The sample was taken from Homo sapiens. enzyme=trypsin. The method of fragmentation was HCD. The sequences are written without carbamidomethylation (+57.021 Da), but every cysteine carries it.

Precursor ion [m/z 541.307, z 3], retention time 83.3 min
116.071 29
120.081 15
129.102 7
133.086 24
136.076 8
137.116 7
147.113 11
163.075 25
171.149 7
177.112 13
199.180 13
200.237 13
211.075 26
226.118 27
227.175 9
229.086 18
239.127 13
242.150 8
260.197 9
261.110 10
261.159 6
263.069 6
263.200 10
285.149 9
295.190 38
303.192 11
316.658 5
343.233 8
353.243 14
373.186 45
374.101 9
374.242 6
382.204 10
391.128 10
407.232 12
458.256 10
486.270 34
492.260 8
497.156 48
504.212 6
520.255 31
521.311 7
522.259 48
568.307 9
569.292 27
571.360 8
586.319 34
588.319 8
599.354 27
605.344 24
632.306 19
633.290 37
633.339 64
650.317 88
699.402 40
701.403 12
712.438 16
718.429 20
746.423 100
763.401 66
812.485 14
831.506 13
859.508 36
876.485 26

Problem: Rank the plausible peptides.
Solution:
1. FPQFILLLQDM[Oxidation]LK (confident, 99%)

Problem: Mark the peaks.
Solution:
ion	m/z
y1	147.113
y2	260.197
y3	407.232
y4	522.259
y5	650.317
y6	763.401
y6++	382.204
y7	876.485
b3	373.186
b4	520.255
b5	633.339
b6	746.423
b7	859.508
y1-H2O	129.102
y3-CH4SO	343.233
y5-CH4SO	586.319
y5-H2O	632.306
y5-NH3	633.290
y5-H2O++	316.658
y6-CH4SO	699.402
y7-CH4SO	812.485
a4	492.260
a5	605.344
a6	718.429
int. IL-CO	199.180
int. PQ	226.118
int. IL	227.175
int. LQ	242.150
int. FI	261.159
int. DM[Oxidation]	263.069
int. FIL	374.242
int. QDM[Oxidation]	391.128
int. PQFI	486.270
int. LQDM[Oxidation]	504.212
int. PQFIL	599.354
int. PQFILL	712.438
imm F	120.081